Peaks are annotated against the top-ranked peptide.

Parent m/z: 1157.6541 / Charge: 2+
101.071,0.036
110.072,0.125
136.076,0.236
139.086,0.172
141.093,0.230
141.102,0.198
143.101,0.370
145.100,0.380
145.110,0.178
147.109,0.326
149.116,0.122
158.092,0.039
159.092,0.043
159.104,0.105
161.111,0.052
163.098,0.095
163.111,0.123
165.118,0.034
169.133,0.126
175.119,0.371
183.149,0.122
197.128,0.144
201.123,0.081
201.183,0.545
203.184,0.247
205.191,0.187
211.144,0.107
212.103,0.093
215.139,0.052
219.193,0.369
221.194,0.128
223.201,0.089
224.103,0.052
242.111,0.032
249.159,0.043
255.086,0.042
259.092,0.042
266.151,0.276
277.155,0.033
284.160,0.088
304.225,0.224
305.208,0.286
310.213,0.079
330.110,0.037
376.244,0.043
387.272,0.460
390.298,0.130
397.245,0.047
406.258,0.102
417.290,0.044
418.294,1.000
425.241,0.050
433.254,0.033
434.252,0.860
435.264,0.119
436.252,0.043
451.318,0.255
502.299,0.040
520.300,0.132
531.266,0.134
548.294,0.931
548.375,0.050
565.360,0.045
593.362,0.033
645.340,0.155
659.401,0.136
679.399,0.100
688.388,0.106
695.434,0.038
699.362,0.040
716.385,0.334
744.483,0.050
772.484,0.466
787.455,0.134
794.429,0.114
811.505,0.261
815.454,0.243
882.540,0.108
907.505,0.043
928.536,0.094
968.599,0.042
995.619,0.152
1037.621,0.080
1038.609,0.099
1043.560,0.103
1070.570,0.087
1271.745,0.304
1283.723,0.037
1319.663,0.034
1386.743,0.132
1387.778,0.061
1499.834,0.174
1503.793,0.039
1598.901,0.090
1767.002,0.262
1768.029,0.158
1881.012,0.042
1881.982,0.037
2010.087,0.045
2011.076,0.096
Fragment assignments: 175.119 = y1 | 387.272 = y3 | 502.299 = y4 | 811.505 = y7 | 882.540 = y8 | 995.619 = y9 | 1271.745 = y11 | 1386.743 = y12 | 1499.834 = y13 | 1598.901 = y14 | 1767.002 = y16 | 1881.012 = y17 | 434.252 = b1 | 548.294 = b2 | 645.340 = b3 | 716.385 = b4 | 815.454 = b5 | 928.536 = b6 | 1043.560 = b7 | 1319.663 = b9 | 1503.793 = b11 | 158.092 = y1-17 | 531.266 = b2-17 | 699.362 = b4-17 | 406.258 = a1 | 520.300 = a2 | 688.388 = a4 | 787.455 = a5 | 310.213 = int. PIV | 305.208 = whole tag
ID: [+304.2054]-ENPAVIDFELAPIVDLVR (prob. 99%)
PTMs: an iTRAQ 8-plex tag on the N-terminus; Intensity explained: 39%; Bond coverage: 13 of 17; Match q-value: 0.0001; Organism: Homo sapiens

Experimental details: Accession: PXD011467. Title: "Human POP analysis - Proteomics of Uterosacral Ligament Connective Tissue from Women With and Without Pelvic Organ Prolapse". The sample derives from Homo sapiens. Recorded for this sample: material: uterosacral ligament connective tissue. Digest: trypsin. Data were collected on Q Exactive.